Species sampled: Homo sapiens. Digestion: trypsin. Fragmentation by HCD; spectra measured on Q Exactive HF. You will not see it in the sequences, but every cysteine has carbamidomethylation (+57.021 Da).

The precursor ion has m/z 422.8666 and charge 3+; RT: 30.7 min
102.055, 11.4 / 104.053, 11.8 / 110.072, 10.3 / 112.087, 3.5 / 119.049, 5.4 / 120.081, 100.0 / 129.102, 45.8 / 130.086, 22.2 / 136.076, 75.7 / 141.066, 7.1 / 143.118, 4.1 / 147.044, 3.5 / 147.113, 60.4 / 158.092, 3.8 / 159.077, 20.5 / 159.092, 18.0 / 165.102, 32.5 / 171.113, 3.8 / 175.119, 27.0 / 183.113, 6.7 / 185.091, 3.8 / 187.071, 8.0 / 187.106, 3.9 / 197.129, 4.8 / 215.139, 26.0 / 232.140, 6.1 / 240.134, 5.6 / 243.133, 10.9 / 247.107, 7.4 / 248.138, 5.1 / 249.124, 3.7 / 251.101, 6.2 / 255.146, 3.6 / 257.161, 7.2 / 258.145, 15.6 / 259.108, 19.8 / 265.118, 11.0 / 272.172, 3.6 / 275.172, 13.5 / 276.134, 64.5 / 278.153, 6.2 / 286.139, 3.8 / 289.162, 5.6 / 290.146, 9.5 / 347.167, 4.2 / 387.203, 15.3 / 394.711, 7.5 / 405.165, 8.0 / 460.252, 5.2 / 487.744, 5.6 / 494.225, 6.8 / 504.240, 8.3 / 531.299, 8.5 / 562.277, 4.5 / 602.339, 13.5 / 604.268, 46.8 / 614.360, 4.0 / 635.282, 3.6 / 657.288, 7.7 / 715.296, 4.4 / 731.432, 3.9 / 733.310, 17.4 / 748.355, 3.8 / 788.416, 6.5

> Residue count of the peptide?
Its length is 10 residues.

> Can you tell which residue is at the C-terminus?
Arginine [R].

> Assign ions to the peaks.
y1 = 175.12, y4 = 531.30, y5 = 602.34, y6 = 788.42, y6++ = 394.71, y8++ = 487.74, y1-NH3 = 158.09, a2 = 265.12, imm(E) = 102.06, imm(R-NH3) = 112.09, imm(Y) = 136.08, imm(W) = 159.09

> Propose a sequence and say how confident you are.
  YEGEWANNKR (confidence 0.99)

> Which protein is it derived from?
Junctophilin-1 (JPH1, Q9HDC5), residues 304 to 313.

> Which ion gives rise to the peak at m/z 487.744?
m/z: 487.744 | Ion: y8++ | Description: the last 8 residues (GEWANNKR), charge 2+

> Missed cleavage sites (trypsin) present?
Yes, 1: after K9.

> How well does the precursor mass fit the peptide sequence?
The calculated m/z comes out at 422.8669, for an error of -0.7 ppm.